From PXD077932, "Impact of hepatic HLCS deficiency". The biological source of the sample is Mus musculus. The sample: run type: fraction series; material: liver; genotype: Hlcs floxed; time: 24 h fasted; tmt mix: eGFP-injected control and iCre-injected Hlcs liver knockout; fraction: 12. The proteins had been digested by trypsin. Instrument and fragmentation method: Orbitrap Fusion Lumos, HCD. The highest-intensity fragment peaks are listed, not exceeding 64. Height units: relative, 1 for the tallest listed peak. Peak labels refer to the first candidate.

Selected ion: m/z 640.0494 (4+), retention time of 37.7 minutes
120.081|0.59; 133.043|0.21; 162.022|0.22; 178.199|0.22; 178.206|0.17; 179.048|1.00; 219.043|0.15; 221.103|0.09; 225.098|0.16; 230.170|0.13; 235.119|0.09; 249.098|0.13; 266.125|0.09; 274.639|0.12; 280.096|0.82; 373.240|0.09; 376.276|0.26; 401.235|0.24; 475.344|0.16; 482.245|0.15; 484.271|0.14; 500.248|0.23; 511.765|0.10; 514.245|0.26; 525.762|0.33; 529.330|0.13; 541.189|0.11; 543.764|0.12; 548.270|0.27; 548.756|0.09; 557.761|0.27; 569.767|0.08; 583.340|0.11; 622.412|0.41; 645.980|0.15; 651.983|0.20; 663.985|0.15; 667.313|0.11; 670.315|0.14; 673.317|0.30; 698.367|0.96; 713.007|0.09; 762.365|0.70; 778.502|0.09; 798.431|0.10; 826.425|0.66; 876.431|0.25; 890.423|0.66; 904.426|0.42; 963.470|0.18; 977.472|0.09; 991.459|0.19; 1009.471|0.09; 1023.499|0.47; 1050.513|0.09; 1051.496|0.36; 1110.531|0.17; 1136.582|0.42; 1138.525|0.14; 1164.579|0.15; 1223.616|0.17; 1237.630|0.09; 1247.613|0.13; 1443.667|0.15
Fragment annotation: 179.048 -> y1+ +C[+57.0215] | 280.096 -> y2+ +T | 1443.667 -> y12+ | 401.235 -> b2+ +[+229.1629]-GN | 548.270 -> b3+ +M[+15.9949] | 762.365 -> b5+ +VD | 890.423 -> b6+ +Q | 514.245 -> b7++ +H | 557.761 -> b8++ +S | 1009.471 -> b16++ | 673.317 -> b16+++ | 484.271 -> b3-CH4SO+ | 583.340 -> b4-CH4SO+ | 698.367 -> b5-CH4SO+ | 826.425 -> b6-CH4SO+ | 1050.513 -> b8-CH4SO+ | 548.756 -> b8-H2O++ | 373.240 -> a2+ | 670.315 -> int PEEGTR | 120.081 -> immonium F | 133.043 -> immonium C(cam) | 230.170 -> intact tag
Likeliest peptide: [+229.1629]-GNM[+15.9949]VDQHSPEEGTRPHFITC[+57.0215]
Probability correct: 0.90
Elemental formula: C104[13C]4H166N31[15N]O36S2
Calculated monoisotopic mass: 2556.1688 Da
Precursor error: -0.1 ppm
Matched intensity: 51%
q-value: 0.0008
Protein's organism: Mus musculus
Measured neutral mass: 2556.168 Da
Order not fixed by the main ion series: G1-N2, V4-D5, P9-H16, F17-I18